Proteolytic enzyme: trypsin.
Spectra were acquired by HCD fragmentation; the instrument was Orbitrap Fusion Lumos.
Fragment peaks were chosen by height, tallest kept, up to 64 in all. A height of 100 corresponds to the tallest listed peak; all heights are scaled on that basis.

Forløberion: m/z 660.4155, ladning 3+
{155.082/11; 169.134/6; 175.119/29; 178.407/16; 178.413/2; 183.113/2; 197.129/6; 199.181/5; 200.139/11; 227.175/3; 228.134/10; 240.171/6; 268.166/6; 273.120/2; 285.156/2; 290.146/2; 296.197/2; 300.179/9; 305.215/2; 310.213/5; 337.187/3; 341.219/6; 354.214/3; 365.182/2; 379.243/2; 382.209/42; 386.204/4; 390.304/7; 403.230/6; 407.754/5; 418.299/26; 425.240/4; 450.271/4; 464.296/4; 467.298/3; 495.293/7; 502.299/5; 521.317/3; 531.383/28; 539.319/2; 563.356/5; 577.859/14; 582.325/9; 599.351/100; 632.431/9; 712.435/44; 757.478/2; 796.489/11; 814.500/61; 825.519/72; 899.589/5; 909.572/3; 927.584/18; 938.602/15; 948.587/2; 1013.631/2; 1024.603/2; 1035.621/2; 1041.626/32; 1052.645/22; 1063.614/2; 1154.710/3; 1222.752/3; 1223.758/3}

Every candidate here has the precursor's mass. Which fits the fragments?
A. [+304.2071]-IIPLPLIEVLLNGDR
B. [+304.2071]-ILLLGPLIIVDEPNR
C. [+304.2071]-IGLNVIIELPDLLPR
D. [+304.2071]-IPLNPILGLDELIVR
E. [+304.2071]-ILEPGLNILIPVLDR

The answer is [+304.2071]-ILEPGLNILIPVLDR, option E. Matched b and y ions: 4 for A, 4 for B, 2 for C, 2 for D and 18 for E.

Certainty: secure
Fragment ions: internal-PG (155.082), internal-PV-CO (169.134), y1+ (175.119), internal-PV (197.129), internal-IL-CO (199.181), internal-LN-CO (200.139), internal-IL (227.175), internal-LN (228.134), internal-PGL (268.166), y2-NH3+ (273.120), internal-GLN (285.156), y2+ (290.146), y5++ (300.179), whole tag (305.215), internal-IPV (310.213), internal-LNI (341.219), internal-PGLN (382.209), y3-NH3+ (386.204), a1+ (390.304), y3+ (403.230), b1+ (418.299), internal-PVLD (425.240), internal-PGLNI (495.293), y4+ (502.299), y14+++ (521.317), b2+ (531.383), y5-NH3+ (582.325), y5+ (599.351), a3+ (632.431), y6+ (712.435), b4+ (757.478), b5-H2O+ (796.489), b5+ (814.500), y7+ (825.519), a6+ (899.589), b6-H2O+ (909.572), b6+ (927.584), y8+ (938.602), a7+ (1013.631), b7-NH3+ (1024.603), y9-NH3+ (1035.621), b7+ (1041.626), y9+ (1052.645), b8+ (1154.710), y11+ (1222.752), y11+ M+1 (1223.758)